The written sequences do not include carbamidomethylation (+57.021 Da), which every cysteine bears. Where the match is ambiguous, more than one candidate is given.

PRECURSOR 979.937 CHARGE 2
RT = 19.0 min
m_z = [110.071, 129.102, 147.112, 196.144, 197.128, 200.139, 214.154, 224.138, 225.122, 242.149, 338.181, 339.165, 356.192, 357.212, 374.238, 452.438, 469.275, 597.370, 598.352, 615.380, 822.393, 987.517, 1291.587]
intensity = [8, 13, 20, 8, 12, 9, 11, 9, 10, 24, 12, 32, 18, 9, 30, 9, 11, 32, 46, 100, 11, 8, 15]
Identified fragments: no assignments
Suggested sequence: not identified

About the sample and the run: The sample was sourced from Equus caballus. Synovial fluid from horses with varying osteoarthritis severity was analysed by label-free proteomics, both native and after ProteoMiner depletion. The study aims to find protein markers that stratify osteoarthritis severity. Experimental condition: material: synovial fluid; extract: ProteoMiner depleted. Proteins were digested with trypsin. Mass spectrometer used: Q Exactive.